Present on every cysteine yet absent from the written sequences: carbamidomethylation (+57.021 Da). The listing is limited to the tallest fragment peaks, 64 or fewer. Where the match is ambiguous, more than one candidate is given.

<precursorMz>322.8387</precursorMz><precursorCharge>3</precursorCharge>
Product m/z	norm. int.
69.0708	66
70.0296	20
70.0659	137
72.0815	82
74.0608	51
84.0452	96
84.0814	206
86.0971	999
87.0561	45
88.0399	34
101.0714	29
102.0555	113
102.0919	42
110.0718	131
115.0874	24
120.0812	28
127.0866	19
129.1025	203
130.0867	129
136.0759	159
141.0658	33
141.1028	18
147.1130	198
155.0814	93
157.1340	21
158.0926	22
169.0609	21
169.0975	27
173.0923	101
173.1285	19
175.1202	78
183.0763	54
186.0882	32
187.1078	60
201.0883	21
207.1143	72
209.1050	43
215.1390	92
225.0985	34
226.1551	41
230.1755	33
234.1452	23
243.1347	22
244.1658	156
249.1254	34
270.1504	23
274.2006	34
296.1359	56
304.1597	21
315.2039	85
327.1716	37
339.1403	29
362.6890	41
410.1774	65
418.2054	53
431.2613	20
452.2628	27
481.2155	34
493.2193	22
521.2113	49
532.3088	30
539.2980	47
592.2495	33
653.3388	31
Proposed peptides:
1. IEANSHAPK | 0.99
PTMs: none
Mass error: +1.3 ppm
Share of listed intensity explained: 74%
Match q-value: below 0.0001
Observed mass: 965.494 Da
Stretches of unproven order: I1-E2
Interpreted peaks: 147.1130 y1 +K | 74.0608 y1(2+) | 244.1658 y2 +P | 315.2039 y3 +A | 452.2628 y4 +H | 539.2980 y5 +S | 270.1504 y5(2+) | 653.3388 y6 +N | 327.1716 y6(2+) | 362.6890 y7(2+) +A | 243.1347 b2 +IE | 129.1025 y1-18 | 130.0867 y1-17 | 226.1551 y2-18 | 418.2054 y8-18(2+) | 215.1390 a2 | 141.1028 internal AP-28 | 158.0926 internal AN-28 | 169.0975 internal AP | 173.0923 internal EA-28 | 183.0763 internal EA-18 | 186.0882 internal AN | 201.0883 internal EA | 209.1050 internal HA | 225.0985 internal SH | 296.1359 internal SHA | 339.1403 internal NSH | 410.1774 internal ANSH | 70.0659 imm. P | 84.0452 imm. E-18 | 84.0814 imm. K-17 | 86.0971 imm. L/I | 87.0561 imm. N | 102.0555 imm. E | 110.0718 imm. H

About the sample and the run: Organisms in this study: Caenorhabditis elegans and Homo sapiens. enzyme=trypsin. MS/MS on Q Exactive HF, fragmentation by HCD.